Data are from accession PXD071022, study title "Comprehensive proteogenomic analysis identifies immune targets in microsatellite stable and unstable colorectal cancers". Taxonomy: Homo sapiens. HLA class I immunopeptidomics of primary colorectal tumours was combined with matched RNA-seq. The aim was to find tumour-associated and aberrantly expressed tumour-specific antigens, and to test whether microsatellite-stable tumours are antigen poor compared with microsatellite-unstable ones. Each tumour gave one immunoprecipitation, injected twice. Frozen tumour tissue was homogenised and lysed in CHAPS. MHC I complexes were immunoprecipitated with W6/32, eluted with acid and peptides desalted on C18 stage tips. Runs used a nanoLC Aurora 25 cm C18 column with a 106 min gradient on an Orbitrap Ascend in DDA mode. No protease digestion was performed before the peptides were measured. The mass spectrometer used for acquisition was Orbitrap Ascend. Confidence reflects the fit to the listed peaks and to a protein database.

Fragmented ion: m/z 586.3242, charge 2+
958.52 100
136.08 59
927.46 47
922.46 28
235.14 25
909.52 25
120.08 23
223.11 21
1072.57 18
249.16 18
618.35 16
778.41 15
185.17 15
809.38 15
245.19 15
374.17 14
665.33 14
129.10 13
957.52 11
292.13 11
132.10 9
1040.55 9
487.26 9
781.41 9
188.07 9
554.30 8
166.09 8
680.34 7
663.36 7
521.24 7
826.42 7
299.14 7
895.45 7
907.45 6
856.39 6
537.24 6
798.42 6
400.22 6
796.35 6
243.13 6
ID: VYKYPFELI, 99%
PTMs: none
Elemental formula: C60H86N10O14
Monoisotopic mass: 1170.6325 Da
Precursor error: +1.2 ppm
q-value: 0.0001
Protein match: SEC14-like protein 1 (SEC14L1, Q92503)
Species: Homo sapiens
Ion assignments:
y(1)+	132.10
y(2)+	245.19
y(5)+	618.35
y(6)+	781.41
y(8)+	1072.57
b(4)+	554.30
b(6)+	798.42
b(7)+	927.46
b(8)+	1040.55
a(2)+	235.14
internal-EL	243.13
internal-PFE	374.17
internal-PFEL	487.26
internal-YPFE	537.24
F immonium	120.08
Y immonium	136.08